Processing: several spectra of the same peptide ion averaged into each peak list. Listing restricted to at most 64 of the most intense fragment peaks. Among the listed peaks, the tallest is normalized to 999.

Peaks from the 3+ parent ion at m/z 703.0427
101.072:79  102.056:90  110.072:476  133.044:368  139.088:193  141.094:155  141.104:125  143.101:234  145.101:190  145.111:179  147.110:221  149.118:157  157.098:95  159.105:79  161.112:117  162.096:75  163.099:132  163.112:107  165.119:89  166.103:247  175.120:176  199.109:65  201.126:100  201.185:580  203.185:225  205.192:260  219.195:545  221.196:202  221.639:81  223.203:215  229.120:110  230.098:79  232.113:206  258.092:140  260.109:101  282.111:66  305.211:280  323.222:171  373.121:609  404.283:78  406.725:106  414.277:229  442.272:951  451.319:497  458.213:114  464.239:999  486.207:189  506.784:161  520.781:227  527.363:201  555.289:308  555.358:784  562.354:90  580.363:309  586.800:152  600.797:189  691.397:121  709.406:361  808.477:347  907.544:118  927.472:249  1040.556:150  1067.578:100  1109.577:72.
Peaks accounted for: 102.056: imm E, 110.072: imm H, 133.044: imm C(cam), 201.126: internal-DI-CO, 221.639: b1++, 229.120: internal-DI, 230.098: internal-PC(+57.02)-CO, 232.113: internal-C(+57.02)V-CO, 258.092: internal-PC(+57.02), 260.109: internal-C(+57.02)V, 305.211: tag ion, 373.121: internal-PC(+57.02)D, 406.725: b4++, 414.277: a1, 442.272: b1, 451.319: y1, 464.239: b5++, 486.207: internal-LPC(+57.02)D, 520.781: b6++, 527.363: a2, 555.358: b2, 562.354: y2-H2O, 580.363: y2, 600.797: b7++, 691.397: y3-H2O, 709.406: y3, 808.477: y4, 907.544: y5, 927.472: b5, 1040.556: b6, 1067.578: y6
What it could be: {"(+304.21)-HLPC(+57.02)DIC(+57.02)VVEEK(+304.21)": "99%"}
PTMs: an iTRAQ 8-plex tag on the N-terminus, carbamidomethylation on C4, carbamidomethylation on C7 and an iTRAQ 8-plex tag on K12 | Formula: C77[13C]14H151N23[15N]2O27S2 | Intensity explained: 60% | Cleavages seen: 10 of 11 | Protein: Glycerol uptake facilitator protein (glpF, P0AER0) | Residues: 258-269 | Order not fixed by the main ion series: P3-C4

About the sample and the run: The specimen is from Escherichia coli. The data were collected using HCD fragmentation.